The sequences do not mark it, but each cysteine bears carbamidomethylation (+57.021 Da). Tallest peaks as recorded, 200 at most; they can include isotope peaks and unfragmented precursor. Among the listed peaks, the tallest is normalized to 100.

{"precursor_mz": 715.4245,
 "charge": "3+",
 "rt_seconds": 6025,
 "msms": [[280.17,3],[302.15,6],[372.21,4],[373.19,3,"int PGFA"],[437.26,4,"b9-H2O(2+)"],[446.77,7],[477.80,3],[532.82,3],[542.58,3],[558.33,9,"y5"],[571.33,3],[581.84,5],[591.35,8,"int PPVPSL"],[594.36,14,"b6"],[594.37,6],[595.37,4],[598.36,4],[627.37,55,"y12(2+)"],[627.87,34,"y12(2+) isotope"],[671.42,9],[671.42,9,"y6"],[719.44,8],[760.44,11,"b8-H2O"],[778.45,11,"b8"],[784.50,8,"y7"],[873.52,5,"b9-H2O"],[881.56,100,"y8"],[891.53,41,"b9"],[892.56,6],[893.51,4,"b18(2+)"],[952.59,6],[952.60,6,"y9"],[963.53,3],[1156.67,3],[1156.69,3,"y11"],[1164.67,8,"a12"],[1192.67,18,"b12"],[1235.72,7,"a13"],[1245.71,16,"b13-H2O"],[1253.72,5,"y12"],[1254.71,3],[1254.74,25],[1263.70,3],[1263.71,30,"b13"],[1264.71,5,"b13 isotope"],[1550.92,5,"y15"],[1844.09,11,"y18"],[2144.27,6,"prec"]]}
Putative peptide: TAKPPVPSLPGFAPLIQALAR
Reliability: 0.99
Monoisotopic mass: 2143.2517 Da | Explained intensity: 79% | Neutral mass: 2143.252 Da | Order taken from the database: T1-K3, P4-V6, P7-S8, G11-F12, Q17-A18, L19-R21

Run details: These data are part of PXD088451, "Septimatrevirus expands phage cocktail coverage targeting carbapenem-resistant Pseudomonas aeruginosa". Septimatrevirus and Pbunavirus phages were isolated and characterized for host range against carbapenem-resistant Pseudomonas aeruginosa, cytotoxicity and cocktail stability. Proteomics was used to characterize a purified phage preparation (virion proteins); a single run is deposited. Digest: trypsin. Which instrument? timsTOF HT.